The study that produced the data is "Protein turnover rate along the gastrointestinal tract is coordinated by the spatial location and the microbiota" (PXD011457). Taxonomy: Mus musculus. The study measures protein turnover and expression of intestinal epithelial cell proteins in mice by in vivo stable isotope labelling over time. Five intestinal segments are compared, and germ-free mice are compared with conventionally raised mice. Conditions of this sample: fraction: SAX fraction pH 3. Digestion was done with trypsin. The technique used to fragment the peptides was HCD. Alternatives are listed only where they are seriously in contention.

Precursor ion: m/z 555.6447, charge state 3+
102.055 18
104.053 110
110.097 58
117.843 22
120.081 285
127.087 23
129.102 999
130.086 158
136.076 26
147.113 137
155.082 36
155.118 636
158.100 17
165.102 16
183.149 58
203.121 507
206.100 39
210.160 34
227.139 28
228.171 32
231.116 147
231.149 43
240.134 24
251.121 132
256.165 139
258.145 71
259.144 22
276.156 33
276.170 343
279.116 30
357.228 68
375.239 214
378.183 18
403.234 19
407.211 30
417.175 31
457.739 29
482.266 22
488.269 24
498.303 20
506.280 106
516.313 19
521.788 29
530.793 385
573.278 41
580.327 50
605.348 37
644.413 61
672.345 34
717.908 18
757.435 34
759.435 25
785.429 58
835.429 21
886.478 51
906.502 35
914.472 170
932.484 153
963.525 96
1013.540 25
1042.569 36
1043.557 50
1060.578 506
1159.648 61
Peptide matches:
1. VMFKVPGFDRVLEK	99%
Molecular formula: C78H125N19O19S
Precursor mass error: +0.2 ppm
Share of listed intensity explained: 73%
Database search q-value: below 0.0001
Protein match: Acyl-coenzyme A thioesterase 13 (Acot13, Q9CQR4)
Location: 14-27
Organism: Mus musculus
Residues whose order the peaks leave open: V1-M2, G7-D9, R10-L12
Explained peaks:
- y1-H2O, 129.102
- a2, 203.121
- y9, 1060.578
- y9++, 530.793
- int. FK, 276.170
- imm. F, 120.081
- int. FKV, 375.239
- y1-NH3, 130.086
- b2, 231.116
- y1, 147.113
- int. MF-CO, 251.121
- imm. M, 104.053
- b4, 506.280
- y8, 963.525
- y2-H2O, 258.145
- y5, 644.413
- y10, 1159.648
- y10++, 580.327
- y9-NH3, 1043.557
- int. PGFDR, 573.278
- b5, 605.348
- y9-H2O, 1042.569
- int. PG, 155.082
- int. PGFDRV, 672.345
- y2, 276.156
- int. KV, 228.171
- int. PGFD, 417.175
- int. MF, 279.116
- int. MFK, 407.211
- y9-H2O++, 521.788
- b4-H2O, 488.269
- int. PG-CO, 127.087
- y8++, 482.266
- int. RVLE, 498.303
- imm. E, 102.055
- b3, 378.183
- y12++, 717.908